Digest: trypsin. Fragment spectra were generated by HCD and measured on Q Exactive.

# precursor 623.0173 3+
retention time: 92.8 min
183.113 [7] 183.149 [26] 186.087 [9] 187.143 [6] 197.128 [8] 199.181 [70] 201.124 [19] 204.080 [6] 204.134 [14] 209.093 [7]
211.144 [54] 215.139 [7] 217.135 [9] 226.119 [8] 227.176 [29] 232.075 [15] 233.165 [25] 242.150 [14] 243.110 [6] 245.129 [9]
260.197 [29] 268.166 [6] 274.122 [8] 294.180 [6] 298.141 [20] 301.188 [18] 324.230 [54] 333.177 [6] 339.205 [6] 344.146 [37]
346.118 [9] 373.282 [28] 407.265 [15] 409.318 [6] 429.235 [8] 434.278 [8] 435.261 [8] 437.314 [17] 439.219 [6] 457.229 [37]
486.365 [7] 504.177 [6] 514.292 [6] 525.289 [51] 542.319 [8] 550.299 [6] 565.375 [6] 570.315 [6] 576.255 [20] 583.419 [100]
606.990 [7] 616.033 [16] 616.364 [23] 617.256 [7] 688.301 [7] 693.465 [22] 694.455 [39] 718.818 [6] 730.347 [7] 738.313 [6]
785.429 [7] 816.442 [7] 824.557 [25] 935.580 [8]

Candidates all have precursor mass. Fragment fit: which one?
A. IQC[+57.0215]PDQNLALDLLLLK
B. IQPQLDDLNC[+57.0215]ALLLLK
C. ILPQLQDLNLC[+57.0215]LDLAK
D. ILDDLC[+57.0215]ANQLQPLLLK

ILDDLC[+57.0215]ANQLQPLLLK (D). Ion types: b and y; matched: 5 for A, 6 for B, 3 for C and 10 for D.

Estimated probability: 99%
Peak identities: [(583.419, "y(5)"), (199.181, "a(2)"), (324.230, "internal-PLL"), (694.455, "y(6)-NH3"), (457.229, "b(4)"), (344.146, "internal-LDD"), (260.197, "y(2)"), (227.176, "b(2)"), (373.282, "y(3)"), (824.557, "y(7)"), (437.314, "internal-PLLL"), (346.118, "internal-C[+57.0215]AN"), (429.235, "a(4)"), (542.319, "a(5)"), (486.365, "y(4)"), (730.347, "b(6)"), (339.205, "internal-LQP"), (504.177, "internal-DDLC[+57.0215]"), (439.219, "b(4)-H2O"), (187.143, "y(3)^2"), (570.315, "b(5)")]